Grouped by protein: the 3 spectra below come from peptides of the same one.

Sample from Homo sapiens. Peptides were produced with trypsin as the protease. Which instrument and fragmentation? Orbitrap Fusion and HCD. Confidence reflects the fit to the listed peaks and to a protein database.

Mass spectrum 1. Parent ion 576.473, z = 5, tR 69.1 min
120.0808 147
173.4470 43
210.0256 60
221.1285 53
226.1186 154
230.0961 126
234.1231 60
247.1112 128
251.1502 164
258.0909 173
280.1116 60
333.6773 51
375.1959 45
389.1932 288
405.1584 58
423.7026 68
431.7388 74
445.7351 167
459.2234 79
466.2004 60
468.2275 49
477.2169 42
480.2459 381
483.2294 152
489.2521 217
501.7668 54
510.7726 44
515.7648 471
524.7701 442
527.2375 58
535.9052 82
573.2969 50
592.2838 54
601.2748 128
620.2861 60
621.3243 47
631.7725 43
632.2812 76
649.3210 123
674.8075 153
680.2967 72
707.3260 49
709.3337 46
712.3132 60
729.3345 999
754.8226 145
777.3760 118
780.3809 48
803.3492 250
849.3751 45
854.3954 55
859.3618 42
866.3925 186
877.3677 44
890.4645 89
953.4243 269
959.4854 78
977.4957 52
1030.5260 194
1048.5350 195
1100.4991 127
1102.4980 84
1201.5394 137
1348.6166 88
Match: LHNFHQLSAPQPC[Carbamidomethyl]FTFSHPNRDPM (high)
Marked peaks: imm(F) at 120.0808; PQ internal at 226.1186; PC[Carbamidomethyl]-28 internal at 230.0961; y2 at 247.1112; b2 at 251.1502; PC[Carbamidomethyl] internal at 258.0909; b6^2 at 389.1932; PC[Carbamidomethyl]F internal at 405.1584; b7^2 at 445.7351; y8^2 at 477.2169; b8-18^2 at 480.2459; PNRD internal at 483.2294; b8^2 at 489.2521; b9-18^2 at 515.7648; b9^2 at 524.7701; NFHQ internal at 527.2375; y13^3 at 535.9052; b10^2 at 573.2969; y10^2 at 601.2748; a5 at 621.3243; y5 at 632.2812; b5 at 649.3210; y11^2 at 674.8075; y6-17 at 712.3132; y6 at 729.3345; y12^2 at 754.8226; b6 at 777.3760; y13^2 at 803.3492; y7-17 at 849.3751; y7 at 866.3925; b7 at 890.4645; y8 at 953.4243; b8-18 at 959.4854; b8 at 977.4957; b9-18 at 1030.5260; b9 at 1048.5350; y9 at 1100.4991; y10 at 1201.5394; y11 at 1348.6166

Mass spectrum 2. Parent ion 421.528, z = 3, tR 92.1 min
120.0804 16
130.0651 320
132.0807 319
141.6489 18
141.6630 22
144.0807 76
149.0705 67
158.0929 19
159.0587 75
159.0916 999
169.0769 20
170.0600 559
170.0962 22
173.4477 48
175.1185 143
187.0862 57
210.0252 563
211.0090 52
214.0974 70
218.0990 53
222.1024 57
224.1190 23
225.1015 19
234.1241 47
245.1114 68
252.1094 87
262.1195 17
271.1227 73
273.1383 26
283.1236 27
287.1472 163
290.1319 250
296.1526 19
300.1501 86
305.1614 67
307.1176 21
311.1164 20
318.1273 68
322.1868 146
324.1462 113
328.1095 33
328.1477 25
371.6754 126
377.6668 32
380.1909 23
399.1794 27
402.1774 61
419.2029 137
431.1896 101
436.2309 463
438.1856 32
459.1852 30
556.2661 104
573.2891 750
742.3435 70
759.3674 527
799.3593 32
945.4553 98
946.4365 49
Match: WMWWHNFR (high)
Marked peaks: imm(F) at 120.0804; y1-17 at 158.0929; imm(W) at 159.0916; y1 at 175.1185; NF-28 internal at 234.1241; HN internal at 252.1094; NF internal at 262.1195; y4^2 at 287.1472; a2 at 290.1319; WH-28 internal at 296.1526; y2-17 at 305.1614; b2 at 318.1273; y2 at 322.1868; WH internal at 324.1462; y5-17^2 at 371.6754; y5^2 at 380.1909; HNF internal at 399.1794; y3-17 at 419.2029; y3 at 436.2309; WHN internal at 438.1856; y4-17 at 556.2661; y4 at 573.2891; y5-17 at 742.3435; y5 at 759.3674; y6 at 945.4553

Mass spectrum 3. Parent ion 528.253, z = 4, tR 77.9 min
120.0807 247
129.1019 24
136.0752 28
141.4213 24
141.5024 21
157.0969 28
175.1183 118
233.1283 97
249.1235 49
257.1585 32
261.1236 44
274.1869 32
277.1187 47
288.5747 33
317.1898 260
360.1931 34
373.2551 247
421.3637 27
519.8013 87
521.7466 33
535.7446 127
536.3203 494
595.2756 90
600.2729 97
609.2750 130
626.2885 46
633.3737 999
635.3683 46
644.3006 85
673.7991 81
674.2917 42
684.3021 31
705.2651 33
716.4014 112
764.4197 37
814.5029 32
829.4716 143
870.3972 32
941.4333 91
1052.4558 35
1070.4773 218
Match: EKDRDPEAQ[Deamidated]FEMPYVVR (high)
Marked peaks: imm(F) at 120.0807; imm(Y) at 136.0752; y1 at 175.1183; PY-28 internal at 233.1283; Q[Deamidated]F-28 internal at 249.1235; y2-17 at 257.1585; PY internal at 261.1236; y2 at 274.1869; Q[Deamidated]F internal at 277.1187; y5^2 at 317.1898; PYV internal at 360.1931; y3 at 373.2551; b9^2 at 535.7446; y4 at 536.3203; b10-18^2 at 600.2729; b10^2 at 609.2750; b5-18 at 626.2885; y5 at 633.3737; b5 at 644.3006; b11^2 at 673.7991; y6 at 764.4197; b7 at 870.3972; b8 at 941.4333; b9-18 at 1052.4558; b9 at 1070.4773

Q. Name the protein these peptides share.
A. Protein arginine N-methyltransferase 5 (PRMT5, O14744).

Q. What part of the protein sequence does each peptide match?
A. WMWWHNFR (186-193), EKDRDPEAQFEMPYVVR (489-505), LHNFHQLSAPQPCFTFSHPNRDPM (506-529).

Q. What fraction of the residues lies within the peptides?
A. A total of 49 of 637 residues (8%).